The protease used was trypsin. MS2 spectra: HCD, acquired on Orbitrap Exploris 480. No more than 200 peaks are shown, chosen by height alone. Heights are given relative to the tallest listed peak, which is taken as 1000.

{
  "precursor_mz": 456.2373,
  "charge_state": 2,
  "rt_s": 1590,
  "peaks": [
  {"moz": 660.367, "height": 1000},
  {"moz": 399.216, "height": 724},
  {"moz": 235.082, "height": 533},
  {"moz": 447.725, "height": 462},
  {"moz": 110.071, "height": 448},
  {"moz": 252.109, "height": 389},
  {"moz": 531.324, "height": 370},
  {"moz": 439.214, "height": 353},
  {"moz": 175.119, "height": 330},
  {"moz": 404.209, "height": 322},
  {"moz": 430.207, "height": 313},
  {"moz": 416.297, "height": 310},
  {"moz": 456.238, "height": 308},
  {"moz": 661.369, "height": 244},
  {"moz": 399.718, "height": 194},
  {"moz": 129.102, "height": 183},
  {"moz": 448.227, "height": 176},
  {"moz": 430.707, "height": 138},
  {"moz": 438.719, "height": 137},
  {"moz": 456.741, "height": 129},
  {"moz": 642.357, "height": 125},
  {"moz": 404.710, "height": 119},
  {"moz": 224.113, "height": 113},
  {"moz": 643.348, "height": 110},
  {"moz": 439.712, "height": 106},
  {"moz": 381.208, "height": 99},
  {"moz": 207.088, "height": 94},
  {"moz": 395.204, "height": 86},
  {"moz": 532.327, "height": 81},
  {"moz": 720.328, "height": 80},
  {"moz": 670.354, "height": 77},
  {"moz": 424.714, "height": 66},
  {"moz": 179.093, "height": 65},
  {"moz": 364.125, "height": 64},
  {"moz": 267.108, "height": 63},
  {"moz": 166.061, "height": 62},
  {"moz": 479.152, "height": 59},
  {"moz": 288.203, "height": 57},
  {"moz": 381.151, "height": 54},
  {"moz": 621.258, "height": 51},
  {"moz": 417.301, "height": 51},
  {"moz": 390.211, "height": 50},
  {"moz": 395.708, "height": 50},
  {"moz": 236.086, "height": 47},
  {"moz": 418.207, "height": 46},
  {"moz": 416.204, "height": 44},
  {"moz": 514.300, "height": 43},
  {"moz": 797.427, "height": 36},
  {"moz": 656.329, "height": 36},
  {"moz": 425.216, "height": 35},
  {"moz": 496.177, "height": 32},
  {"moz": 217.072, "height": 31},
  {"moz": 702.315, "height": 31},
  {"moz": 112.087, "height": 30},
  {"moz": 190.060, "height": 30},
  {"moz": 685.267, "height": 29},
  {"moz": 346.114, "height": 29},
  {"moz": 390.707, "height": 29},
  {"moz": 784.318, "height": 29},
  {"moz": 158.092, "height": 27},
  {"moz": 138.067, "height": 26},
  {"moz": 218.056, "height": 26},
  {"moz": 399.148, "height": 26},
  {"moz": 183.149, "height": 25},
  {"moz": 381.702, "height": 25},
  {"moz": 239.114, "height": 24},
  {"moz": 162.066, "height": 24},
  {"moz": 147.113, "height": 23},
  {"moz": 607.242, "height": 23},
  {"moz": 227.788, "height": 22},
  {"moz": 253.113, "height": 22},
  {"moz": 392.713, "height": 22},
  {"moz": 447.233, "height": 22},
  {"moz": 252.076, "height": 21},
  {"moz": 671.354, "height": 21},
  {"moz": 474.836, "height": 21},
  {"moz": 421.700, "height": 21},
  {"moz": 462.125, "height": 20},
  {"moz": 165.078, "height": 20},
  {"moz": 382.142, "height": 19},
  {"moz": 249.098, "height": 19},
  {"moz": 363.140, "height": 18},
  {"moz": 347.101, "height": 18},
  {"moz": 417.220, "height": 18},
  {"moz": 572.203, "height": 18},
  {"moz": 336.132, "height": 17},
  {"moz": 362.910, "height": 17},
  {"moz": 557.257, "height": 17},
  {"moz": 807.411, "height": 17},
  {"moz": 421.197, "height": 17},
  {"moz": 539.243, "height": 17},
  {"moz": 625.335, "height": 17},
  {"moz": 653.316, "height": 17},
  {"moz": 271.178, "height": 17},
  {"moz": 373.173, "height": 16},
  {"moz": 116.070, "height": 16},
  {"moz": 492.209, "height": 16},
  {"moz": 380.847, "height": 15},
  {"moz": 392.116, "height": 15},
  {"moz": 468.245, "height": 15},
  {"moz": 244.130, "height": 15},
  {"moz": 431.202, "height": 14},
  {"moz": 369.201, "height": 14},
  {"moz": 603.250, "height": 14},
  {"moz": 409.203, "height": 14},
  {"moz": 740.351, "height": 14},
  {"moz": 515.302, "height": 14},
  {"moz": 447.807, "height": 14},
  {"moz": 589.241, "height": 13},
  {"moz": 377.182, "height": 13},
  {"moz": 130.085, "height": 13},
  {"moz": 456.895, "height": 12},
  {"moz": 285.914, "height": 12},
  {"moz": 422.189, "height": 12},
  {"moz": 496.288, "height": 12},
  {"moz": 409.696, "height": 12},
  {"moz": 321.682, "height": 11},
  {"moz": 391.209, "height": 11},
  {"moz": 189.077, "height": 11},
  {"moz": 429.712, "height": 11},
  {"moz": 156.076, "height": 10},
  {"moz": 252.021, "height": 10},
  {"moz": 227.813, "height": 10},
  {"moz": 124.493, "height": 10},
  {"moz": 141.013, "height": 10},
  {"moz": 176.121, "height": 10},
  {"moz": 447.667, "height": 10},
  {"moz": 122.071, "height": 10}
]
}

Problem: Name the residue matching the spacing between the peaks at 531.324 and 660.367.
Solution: The observed gap, 129.043, agrees with the residue mass of glutamate (E), 129.043.

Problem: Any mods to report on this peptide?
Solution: None.

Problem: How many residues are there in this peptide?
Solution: The peptide is 7 residues long.

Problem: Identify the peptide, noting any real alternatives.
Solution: NHEDKIR
Confidence in the match: firm, 99%
Alternative assignments: none in contention

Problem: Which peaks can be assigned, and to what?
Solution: 175.119 is y1+; 288.203 is y2+; 416.297 is y3+; 531.324 is y4+; 660.367 is y5+; 797.427 is y6+; 399.216 is y6++; 252.109 is b2+; 381.151 is b3+; 496.177 is b4+; 158.092 is y1-NH3+; 271.178 is y2-NH3+; 514.300 is y4-NH3+; 642.357 is y5-H2O+; 321.682 is y5-H2O++; 390.211 is y6-H2O++; 390.707 is y6-NH3++; 235.082 is b2-NH3+; 363.140 is b3-H2O+; 364.125 is b3-NH3+; 479.152 is b4-NH3+; 607.242 is b5-NH3+; 720.328 is b6-NH3+; 224.113 is a2+; 447.233 is p-H2O++; 447.725 is p-NH3++; 456.238 is p++; 239.114 is int(HE-CO); 244.130 is int(DK); 249.098 is int(HE-H2O); 267.108 is int(HE); 373.173 is int(EDK); 110.071 is imm H; 112.087 is imm R-NH3; 176.121 is y1+ iso1; 236.086 is b2-NH3+ iso1; 253.113 is b2+ iso1; 391.209 is y6-NH3++ iso1; 399.718 is y6++ iso1; 417.301 is y3+ iso1; 448.227 is p-NH3++ iso1; 456.741 is p++ iso1; 515.302 is y4-NH3+ iso1; 532.327 is y4+ iso1; 661.369 is y5+ iso1

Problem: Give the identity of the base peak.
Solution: The peak at m/z 660.367 comes from y5+, that is, the last 5 residues (EDKIR), charge 1+.

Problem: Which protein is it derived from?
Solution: EH domain-containing protein 1 (Ehd1, Q9WVK4), residues 209 to 215.